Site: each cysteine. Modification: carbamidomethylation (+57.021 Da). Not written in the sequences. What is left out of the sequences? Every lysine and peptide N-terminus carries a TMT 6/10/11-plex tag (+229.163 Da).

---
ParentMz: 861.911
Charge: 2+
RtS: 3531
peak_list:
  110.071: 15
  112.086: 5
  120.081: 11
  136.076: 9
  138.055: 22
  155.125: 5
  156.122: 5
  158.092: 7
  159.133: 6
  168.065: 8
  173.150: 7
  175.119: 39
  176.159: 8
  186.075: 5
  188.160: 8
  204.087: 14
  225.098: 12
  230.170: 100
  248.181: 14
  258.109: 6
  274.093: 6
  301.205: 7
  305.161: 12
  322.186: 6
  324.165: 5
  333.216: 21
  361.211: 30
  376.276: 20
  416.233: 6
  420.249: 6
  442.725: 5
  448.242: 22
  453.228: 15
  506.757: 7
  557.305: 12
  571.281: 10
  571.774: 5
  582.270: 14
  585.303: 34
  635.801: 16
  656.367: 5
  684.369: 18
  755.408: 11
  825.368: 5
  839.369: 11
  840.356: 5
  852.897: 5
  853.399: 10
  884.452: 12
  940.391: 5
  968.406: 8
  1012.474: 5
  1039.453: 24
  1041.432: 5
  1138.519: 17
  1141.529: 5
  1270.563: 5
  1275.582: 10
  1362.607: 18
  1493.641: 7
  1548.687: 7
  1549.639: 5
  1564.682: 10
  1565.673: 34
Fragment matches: 110.07 Imm-H, 112.09 Imm-R-NH3, 120.08 Imm-F, 158.09 y1-NH3, 175.12 y1, 225.10 internal SH, 230.17 cleaved tag, 258.11 internal EQ, 305.16 y2-NH3, 322.19 y2, 324.17 internal SHV, 333.22 a1, 361.21 b1, 420.25 a2, 442.73 b6++, 448.24 b2, 453.23 y3, 506.76 b7++, 557.31 a3, 571.28 b8++, 582.27 y4, 585.30 b3, 635.80 b9++, 684.37 b4, 755.41 b5, 839.37 y6, 852.90 prec-H2O++, 853.40 prec-NH3++, 884.45 b6, 968.41 y7, 1039.45 y8, 1138.52 y9, 1275.58 y10, 1362.61 y11, 1548.69 b11
Suggested sequence: MSHVAEQEEMFR
Assignment confidence: secure, 99%
Could also be: none close
Chemical formula: C70[13C]4H116N19[15N]O23S2 | Intensity explained: 69% | Bond coverage: 11 of 11 | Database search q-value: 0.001 | Species: Bos taurus | Observed mass: 1721.807 Da

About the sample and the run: The biological source of the sample is Bos taurus. Conditions of this sample: material: serum; time: 12-24 h after calving; mixed groups: retained placenta and physiologic puerperium samples plus pooled internal standard. Enzymatic digestion was performed using trypsin. Tandem mass spectra were obtained on Q Exactive.